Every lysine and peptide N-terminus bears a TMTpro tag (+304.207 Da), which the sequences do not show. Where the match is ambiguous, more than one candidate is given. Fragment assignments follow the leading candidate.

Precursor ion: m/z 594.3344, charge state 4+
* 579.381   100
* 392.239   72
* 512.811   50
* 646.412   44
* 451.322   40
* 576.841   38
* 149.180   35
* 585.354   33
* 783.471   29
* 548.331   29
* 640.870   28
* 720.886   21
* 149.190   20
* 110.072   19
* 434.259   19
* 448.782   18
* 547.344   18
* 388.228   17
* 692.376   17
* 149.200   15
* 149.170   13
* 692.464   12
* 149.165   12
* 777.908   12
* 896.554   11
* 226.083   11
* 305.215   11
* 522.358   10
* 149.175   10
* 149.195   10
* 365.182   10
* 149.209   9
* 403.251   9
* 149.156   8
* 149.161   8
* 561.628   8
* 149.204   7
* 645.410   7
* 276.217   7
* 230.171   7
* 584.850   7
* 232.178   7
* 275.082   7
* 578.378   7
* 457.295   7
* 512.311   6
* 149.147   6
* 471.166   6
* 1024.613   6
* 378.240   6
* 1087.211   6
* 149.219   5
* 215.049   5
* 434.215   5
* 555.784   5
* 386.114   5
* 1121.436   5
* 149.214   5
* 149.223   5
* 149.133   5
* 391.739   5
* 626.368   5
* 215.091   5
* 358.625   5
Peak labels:
| m/z | ion |
|---|---|
| 451.322 | y1 |
| 522.358 | y2 |
| 579.381 | y3 |
| 692.464 | y4 |
| 434.259 | b1 |
| 547.344 | b2 |
| 646.412 | b3 |
| 783.471 | b4 |
| 392.239 | b4^2 |
| 896.554 | b5 |
| 448.782 | b5^2 |
| 1024.613 | b6 |
| 512.811 | b6^2 |
| 548.331 | b7^2 |
| 576.841 | b8^2 |
| 640.870 | b9^2 |
| 692.376 | b10^2 |
| 720.886 | b11^2 |
| 777.908 | b12^2 |
| 275.082 | internal-CGN |
| 110.072 | imm(H) |
| 305.215 | intact tag |
Call: EIVHIQAGQCGNQIGAK - 0.50; EIVHLQAGQCGNQIGAK - 0.50
Mass alone cannot separate the I and L versions.

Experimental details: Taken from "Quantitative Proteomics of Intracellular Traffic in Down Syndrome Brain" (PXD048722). The analysed material came from Mus musculus. Sample details: strain: Ts65Dn x B6C3F1 offspring; material: cerebral cortex synaptic fraction; extract: Triton-insoluble synaptic fraction. The proteins were cleaved with trypsin. Instrument: Orbitrap Fusion.